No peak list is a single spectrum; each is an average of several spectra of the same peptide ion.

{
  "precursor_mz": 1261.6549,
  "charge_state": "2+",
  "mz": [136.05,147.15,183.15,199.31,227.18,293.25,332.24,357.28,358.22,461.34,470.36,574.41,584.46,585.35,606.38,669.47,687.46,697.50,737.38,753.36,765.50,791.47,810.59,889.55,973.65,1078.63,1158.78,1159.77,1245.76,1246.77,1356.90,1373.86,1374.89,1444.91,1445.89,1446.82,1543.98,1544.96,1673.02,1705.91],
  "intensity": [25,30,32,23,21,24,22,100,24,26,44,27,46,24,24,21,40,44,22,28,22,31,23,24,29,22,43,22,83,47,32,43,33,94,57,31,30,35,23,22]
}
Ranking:
* LLSDEEYEVAQSGQYLLNLPIK: 99%
Modified residues: none
Share of listed intensity explained: 72%
Residues the ladder does not order: S3-Y7, G13-Q14, P20-I21
Fragment ions: {"357.28": "y3+", "1444.91": "y13+", "1245.76": "y11+", "1445.89": "y13+ 13C", "1246.77": "y11+ 13C", "584.46": "y5+", "697.50": "y6+", "470.36": "y4+", "1158.78": "y10+", "1373.86": "y12+", "687.46": "b6+ or y12++", "1544.96": "y14+ 13C", "1374.89": "y12+ 13C", "147.15": "y1+", "1543.98": "y14+", "973.65": "y8+", "136.05": "Imm-Y", "358.22": "y3+ 13C", "199.31": "a2+", "810.59": "y7+", "1673.02": "y15+", "1078.63": "b9+", "1159.77": "y10+ 13C", "227.18": "b2+", "669.47": "b6-H2O+"}

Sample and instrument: Organism of origin: Zea mays. The fragmentation method was HCD. The fragment scans are low resolution (about ±0.5 m/z).